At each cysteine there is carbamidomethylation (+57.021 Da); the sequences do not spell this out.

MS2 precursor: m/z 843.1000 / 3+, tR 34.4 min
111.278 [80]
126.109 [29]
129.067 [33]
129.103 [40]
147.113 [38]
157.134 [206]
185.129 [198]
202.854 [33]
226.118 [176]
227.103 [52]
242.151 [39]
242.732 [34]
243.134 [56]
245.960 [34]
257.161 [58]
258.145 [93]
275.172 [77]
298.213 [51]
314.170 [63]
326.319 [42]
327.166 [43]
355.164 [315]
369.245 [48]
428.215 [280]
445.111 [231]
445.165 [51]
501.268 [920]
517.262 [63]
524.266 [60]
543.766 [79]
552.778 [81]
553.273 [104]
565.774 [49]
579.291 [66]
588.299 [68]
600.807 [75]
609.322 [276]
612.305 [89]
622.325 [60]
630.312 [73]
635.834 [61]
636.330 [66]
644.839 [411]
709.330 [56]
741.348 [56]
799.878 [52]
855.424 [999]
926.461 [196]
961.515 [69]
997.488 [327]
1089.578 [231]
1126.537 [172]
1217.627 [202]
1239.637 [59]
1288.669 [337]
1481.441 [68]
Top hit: [Carbamyl]-LLQTHPEAQRAIEAAPQEPEQK (85%)
Modified residues: carbamylation on the N-terminus; Calculated monoisotopic mass: 2526.2827 Da; Error: -1.8 ppm; Intensity explained: 77%; Backbone bonds with an ion: 10 of 21
Ions assigned: y1 = 147.113, y2 = 275.172, y4 = 501.268, y5 = 630.312, y7 = 855.424, y7^2+ = 428.215, y8 = 926.461, y9 = 997.488, y10 = 1126.537, y11 = 1239.637, b10 = 1217.627, b10^2+ = 609.322, b11 = 1288.669, b11^2+ = 644.839, y2-H2O = 257.161, y2-NH3 = 258.145, y5-H2O = 612.305, y6-NH3 = 741.348, b10-NH3^2+ = 600.807, b11-H2O^2+ = 635.834, b11-NH3^2+ = 636.330, a1 = 129.103, internal-AI-CO = 157.134, internal-AI = 185.129, internal-PQ = 226.118, internal-PE = 227.103, internal-LQ = 242.151, internal-IE = 243.134, internal-AIE = 314.170, internal-PQE = 355.164

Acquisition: Sample source (organism): Homo sapiens. Which fragmentation method? HCD.